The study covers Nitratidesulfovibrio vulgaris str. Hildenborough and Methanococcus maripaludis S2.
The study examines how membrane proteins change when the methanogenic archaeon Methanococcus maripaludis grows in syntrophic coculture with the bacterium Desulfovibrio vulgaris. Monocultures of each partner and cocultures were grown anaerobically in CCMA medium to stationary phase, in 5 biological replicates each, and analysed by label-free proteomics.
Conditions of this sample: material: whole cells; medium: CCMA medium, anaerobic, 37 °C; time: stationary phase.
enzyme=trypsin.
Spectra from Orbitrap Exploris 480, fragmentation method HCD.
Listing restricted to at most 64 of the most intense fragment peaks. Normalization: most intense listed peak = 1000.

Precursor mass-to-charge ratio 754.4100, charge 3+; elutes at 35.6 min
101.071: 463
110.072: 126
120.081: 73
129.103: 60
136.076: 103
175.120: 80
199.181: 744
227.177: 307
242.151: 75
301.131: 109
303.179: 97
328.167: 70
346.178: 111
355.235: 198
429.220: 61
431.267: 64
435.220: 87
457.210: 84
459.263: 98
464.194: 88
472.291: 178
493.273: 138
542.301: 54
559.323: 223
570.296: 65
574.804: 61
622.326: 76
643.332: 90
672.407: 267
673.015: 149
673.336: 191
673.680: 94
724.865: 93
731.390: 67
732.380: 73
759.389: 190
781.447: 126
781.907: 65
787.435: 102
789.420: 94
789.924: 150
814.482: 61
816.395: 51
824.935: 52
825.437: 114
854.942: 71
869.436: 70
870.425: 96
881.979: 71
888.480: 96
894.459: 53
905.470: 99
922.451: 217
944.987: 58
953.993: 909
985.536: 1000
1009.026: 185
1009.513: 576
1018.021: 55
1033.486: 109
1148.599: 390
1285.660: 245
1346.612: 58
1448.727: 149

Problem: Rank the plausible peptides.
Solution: LIQPTFIYHYPTDISPLSR - 99%

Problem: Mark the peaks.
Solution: 985.54 y_9+ | 953.99 y_16++ | 199.18 a_2+ | 1009.51 y_17-NH3++ | 101.07 immonium Q | 1148.60 y_10+ | 227.18 b_2+ | 672.41 y_6+ | 1285.66 y_11+ | 559.32 y_5+ | 355.24 b_3+ | 759.39 int(PTFIYH) | 1009.03 y_17-H2O++ | 472.29 y_4+ | 1448.73 y_12+ | 493.27 y_9++ | 110.07 immonium H | 346.18 int(PTF) | 301.13 int(YH) | 136.08 immonium Y | 787.44 y_7+ | 905.47 y_15++ | 459.26 int(PTFI) | 888.48 y_8+ | 724.87 y_12++ | 643.33 y_11++ | 464.19 int(YHY) | 175.12 y_1+ | 622.33 int(PTFIY) | 242.15 int(IQ) | 120.08 immonium F | 854.94 y_14++ | 328.17 int(PTF-H2O) | 574.80 y_10++ | 944.99 y_16-H2O++ | 1018.02 y_17++ | 542.30 y_5-NH3+

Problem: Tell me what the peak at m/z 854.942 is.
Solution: m/z 854.942: y_14++, the last 14 residues (FIYHYPTDISPLSR), charge 2+.